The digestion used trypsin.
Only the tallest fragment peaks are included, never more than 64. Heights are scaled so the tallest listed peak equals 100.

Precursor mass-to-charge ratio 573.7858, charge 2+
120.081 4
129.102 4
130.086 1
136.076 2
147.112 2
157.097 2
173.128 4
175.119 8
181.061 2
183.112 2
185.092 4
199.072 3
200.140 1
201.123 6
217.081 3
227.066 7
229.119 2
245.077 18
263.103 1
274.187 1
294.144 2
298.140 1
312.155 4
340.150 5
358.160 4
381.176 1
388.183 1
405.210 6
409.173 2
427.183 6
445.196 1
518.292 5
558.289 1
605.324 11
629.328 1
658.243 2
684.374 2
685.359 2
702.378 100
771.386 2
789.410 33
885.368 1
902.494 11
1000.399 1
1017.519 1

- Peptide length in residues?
  10 amino acid residues.

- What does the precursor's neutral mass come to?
  The value is 1145.557 Da, the product of (m/z − 1.00728) and 2.

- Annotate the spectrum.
    175.119 y1
  405.210 y3
  518.292 y4
  605.324 y5
  702.378 y6
  789.410 y7
  902.494 y8
  1017.519 y9
  245.077 b2
  358.160 b3
  445.196 b4
  388.183 y3-NH3
  684.374 y6-H2O
  227.066 b2-H2O
  340.150 b3-H2O
  427.183 b4-H2O
  217.081 a2
  157.097 int SP-CO
  173.128 int LS-CO
  183.112 int LS-H2O
  185.092 int SP
  201.123 int LS
  229.119 int DL

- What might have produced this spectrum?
  EDLSPSITQ[Deamidated]R, almost certain

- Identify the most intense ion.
  Peak at m/z 702.378, assigned y6: the last 6 residues (PSITQR), charge 1+.

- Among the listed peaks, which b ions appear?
  b2, b3 and b4.

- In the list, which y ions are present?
  y1, y3, y4, y5, y6, y7, y8 and y9.